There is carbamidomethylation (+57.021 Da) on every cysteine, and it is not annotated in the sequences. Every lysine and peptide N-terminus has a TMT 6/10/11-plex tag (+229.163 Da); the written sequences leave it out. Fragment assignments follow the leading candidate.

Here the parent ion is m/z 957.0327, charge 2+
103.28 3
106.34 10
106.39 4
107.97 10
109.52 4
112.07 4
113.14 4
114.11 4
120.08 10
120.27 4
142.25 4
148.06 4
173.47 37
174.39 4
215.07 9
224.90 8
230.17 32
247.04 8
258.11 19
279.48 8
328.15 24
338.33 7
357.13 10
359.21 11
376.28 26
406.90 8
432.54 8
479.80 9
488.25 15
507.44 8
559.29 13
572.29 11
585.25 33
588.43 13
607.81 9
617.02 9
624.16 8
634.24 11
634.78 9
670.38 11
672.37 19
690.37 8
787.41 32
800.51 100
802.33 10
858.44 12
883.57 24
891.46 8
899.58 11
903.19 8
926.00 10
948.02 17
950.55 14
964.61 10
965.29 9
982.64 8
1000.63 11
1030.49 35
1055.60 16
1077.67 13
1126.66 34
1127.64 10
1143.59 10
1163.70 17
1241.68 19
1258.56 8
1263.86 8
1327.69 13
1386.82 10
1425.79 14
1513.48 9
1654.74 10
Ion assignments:
883.57,y_8
1055.60,y_10 +GD
1126.66,y_11 +A
1241.68,y_12 +D
1425.79,y_14 +AL
359.21,b_1 +E
488.25,b_2 +E
559.29,b_3 +A
672.37,b_4 +L
787.41,b_5 +D
858.44,b_6 +A
1030.49,b_8 +GD
1143.59,b_9 +L
1327.69,b_11 +AL
948.02,prec-H2O++
230.17,intact tag
Candidates: {"EEALDAGDLALAVLQR": "99%"}
Mods: only the fixed ones; Formula: C80[13C]4H142N21[15N]O28; Calculated monoisotopic mass: 1912.0468 Da; Error: +2.1 ppm; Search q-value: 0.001; From protein: CSC1/OSCA1-like cytosolic domain-containing protein (CHLRE_12g533900v5, A0A2K3D4Z7); Neutral mass: 1912.051 Da

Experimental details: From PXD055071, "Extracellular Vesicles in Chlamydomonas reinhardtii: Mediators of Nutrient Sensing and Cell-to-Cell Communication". Taxon: Chlamydomonas reinhardtii. Experimental condition: material: extracellular vesicles from culture medium. Digestion: trypsin. MS2 spectra: HCD, acquired on Orbitrap Fusion.